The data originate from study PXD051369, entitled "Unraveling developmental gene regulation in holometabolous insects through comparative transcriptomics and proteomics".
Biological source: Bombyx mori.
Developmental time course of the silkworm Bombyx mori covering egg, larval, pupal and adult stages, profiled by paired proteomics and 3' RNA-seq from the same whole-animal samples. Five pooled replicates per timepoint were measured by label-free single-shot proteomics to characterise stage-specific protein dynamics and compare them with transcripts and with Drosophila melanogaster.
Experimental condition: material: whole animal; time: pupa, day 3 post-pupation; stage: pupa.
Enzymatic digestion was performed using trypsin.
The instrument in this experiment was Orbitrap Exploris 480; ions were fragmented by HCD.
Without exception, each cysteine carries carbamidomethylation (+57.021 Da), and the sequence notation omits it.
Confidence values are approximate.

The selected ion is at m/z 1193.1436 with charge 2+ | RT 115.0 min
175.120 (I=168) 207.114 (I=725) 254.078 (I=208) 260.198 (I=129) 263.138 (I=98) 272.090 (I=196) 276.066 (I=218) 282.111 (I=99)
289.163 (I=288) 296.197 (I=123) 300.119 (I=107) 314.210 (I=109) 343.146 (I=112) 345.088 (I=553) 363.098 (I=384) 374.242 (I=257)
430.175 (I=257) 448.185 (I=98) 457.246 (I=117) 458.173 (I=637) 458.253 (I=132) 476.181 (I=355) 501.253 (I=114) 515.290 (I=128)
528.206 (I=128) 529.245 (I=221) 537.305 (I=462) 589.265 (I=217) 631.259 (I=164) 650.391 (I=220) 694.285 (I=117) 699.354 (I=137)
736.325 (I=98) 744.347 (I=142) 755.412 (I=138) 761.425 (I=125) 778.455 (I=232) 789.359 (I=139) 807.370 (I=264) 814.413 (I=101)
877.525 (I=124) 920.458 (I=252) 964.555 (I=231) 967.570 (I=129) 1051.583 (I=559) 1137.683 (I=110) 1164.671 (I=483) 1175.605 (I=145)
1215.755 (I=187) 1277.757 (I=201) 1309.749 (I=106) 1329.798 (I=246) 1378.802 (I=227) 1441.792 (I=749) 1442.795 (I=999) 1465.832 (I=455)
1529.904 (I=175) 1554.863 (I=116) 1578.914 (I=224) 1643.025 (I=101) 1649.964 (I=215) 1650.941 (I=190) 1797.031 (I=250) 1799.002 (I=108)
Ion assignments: 260.198 -> y2, 276.066 -> b2, 296.197 -> internal SII-H2O, 314.210 -> internal SII, 345.088 -> b3-H2O, 363.098 -> b3, 374.242 -> y3, 448.185 -> a4, 458.173 -> b4-H2O, 476.181 -> b4, 537.305 -> y4, 589.265 -> b5, 650.391 -> y5, 761.425 -> y6-NH3, 778.455 -> y6, 789.359 -> b7-H2O, 807.370 -> b7, 877.525 -> y7, 920.458 -> b8, 964.555 -> y8, 1051.583 -> y9, 1164.671 -> y10, 1277.757 -> y11, 1378.802 -> y12, 1465.832 -> y13, 1578.914 -> y14, 1649.964 -> y15, 1797.031 -> y16
Putative peptide: DCSIIFALSTLISSVQIYNLK - 99%
Modifications: only the fixed ones
Formula: C108H177N25O33S
Cleavages seen: 18 of 20
From protein: GB1/RHD3-type G domain-containing protein (101737960, A0A8R2ANI8)
Organism: Bombyx mori
Precursor neutral mass: 2384.273 Da